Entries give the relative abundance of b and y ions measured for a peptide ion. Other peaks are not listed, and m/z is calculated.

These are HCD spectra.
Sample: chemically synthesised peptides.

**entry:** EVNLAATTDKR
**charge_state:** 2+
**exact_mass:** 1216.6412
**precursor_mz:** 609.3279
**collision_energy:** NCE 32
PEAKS
175.119,12 (y1)
229.118,14 (b2)
303.214,49 (y2)
310.672,1 (y5^2+)
343.161,39 (b3)
346.190,2 (y6^2+)
381.709,6 (y7^2+)
418.241,2 (y3)
456.245,11 (b4)
495.272,22 (y9^2+)
519.289,7 (y4)
527.282,5 (b5)
544.807,5 (y10^2+)
598.320,2 (b6)
620.336,28 (y5)
691.373,70 (y6)
699.367,1 (b7)
762.410,100 (y7)
875.495,22 (y8)
915.442,1 (b9)
989.537,32 (y9)
1088.606,1 (y10)
$$$$

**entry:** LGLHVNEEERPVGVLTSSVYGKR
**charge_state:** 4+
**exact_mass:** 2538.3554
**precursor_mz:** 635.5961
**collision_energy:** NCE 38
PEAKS
171.113,6 (b2)
175.119,37 (y1)
237.138,8 (y6^3+)
262.153,16 (y4^2+)
266.149,2 (y7^3+)
303.214,3 (y2)
311.687,4 (y5^2+)
355.203,9 (y6^2+)
360.235,41 (y3)
393.204,2 (b10^3+)
398.719,9 (y7^2+)
421.256,27 (b4)
449.243,5 (y8^2+)
520.324,20 (b5)
523.299,100 (y4)
581.984,4 (b16^3+)
589.302,11 (b10^2+)
622.367,31 (y5)
634.367,4 (b6)
687.362,7 (b12^2+)
709.399,42 (y6)
715.873,74 (b13^2+)
752.729,4 (y20^3+)
763.410,2 (b7)
765.407,80 (b14^2+)
796.431,52 (y7)
821.949,23 (b15^2+)
872.473,4 (b16^2+)
897.479,34 (y8)
1010.527,14 (y18^2+)
1021.495,3 (b9)
1177.596,2 (b10)
$$$$

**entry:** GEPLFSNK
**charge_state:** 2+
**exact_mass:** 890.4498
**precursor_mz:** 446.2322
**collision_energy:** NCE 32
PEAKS
147.113,6 (y1)
187.071,29 (b2)
261.156,13 (y2)
284.124,2 (b3)
304.674,1 (y5^2+)
348.188,27 (y3)
353.200,100 (y6^2+)
495.256,76 (y4)
608.340,43 (y5)
705.393,67 (y6)
$$$$

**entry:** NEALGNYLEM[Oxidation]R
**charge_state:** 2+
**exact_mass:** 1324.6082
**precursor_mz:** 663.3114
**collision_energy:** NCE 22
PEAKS
175.119,3 (y1)
244.093,62 (b2)
315.130,81 (b3)
322.154,7 (y2)
421.197,1 (y6^2+)
428.214,31 (b4)
449.708,1 (y7^2+)
451.197,15 (y3)
485.235,5 (b5)
506.250,4 (y8^2+)
541.769,17 (y9^2+)
564.281,15 (y4)
599.278,3 (b6)
606.290,3 (y10^2+)
727.344,13 (y5)
762.342,4 (b7)
841.387,14 (y6)
875.426,3 (b8)
898.409,100 (y7)
1004.468,1 (b9)
1011.493,44 (y8)
1082.530,36 (y9)
1151.504,1 (b10)
$$$$

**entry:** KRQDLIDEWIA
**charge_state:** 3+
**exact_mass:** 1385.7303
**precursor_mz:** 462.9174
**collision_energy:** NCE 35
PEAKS
203.139,40 (y2)
264.648,13 (b4^2+)
285.203,5 (b2)
321.190,13 (b5^2+)
377.732,15 (b6^2+)
413.262,3 (b3)
435.246,100 (b7^2+)
499.767,87 (b8^2+)
518.261,3 (y4)
528.289,65 (b4)
592.807,56 (b9^2+)
641.373,31 (b5)
649.349,9 (b10^2+)
754.457,32 (b6)
869.484,38 (b7)
998.527,75 (b8)
1184.606,9 (b9)
$$$$

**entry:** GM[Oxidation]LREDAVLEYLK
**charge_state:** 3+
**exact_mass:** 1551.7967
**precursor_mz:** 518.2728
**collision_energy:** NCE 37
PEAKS
147.113,55 (y1)
205.064,14 (b2)
237.628,1 (b4^2+)
260.197,55 (y2)
302.150,1 (b5^2+)
318.148,1 (b3)
333.197,5 (y5^2+)
359.663,6 (b6^2+)
382.731,1 (y6^2+)
395.182,4 (b7^2+)
423.260,60 (y3)
444.716,1 (b8^2+)
474.249,6 (b4)
501.258,1 (b9^2+)
540.285,1 (y9^2+)
552.303,58 (y4)
603.292,4 (b5)
618.335,6 (y10^2+)
665.387,100 (y5)
674.877,16 (y11^2+)
718.319,82 (b6)
764.455,17 (y6)
789.356,100 (b7)
835.492,4 (y7)
888.424,24 (b8)
950.519,1 (y8)
1001.508,2 (b9)
1079.562,1 (y9)
1130.551,2 (b10)
$$$$